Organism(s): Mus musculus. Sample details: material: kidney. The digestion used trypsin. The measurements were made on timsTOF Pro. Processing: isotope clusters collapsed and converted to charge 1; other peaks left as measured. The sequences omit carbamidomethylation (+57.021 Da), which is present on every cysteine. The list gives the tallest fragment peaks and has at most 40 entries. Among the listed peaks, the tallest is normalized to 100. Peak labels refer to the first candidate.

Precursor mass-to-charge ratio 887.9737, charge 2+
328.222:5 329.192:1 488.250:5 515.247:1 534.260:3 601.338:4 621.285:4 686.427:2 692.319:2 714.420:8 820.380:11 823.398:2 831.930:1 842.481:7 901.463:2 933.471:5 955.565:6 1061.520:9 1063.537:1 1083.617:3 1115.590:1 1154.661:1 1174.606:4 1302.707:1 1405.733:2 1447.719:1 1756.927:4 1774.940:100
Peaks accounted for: y6 = 621.285, y7 = 692.319, y8 = 820.380, y9 = 933.471, y10 = 1061.520, y11 = 1174.606, y13 = 1447.719, b2 = 328.222, b3 = 488.250, b4 = 601.338, b5 = 714.420, b6 = 842.481, b7 = 955.565, b8 = 1083.617, b9 = 1154.661, a5 = 686.427, precursor = 1774.940
Best match: IK[hydroxyisobutyryl]CLLQIQASSGENK - 85% or other - 15%
Theoretical neutral mass: 1773.9295 Da | Mass error: +1.9 ppm | Backbone bonds with an ion: 8 of 14 | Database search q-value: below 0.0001 | From protein: Mitochondrial carnitine/acylcarnitine carrier protein (Slc25a20, Q9Z2Z6) | Residues: 134-148 | Organism: Mus musculus | Observed mass: 1773.933 Da | Order taken from the database: I1-K2, S10-K15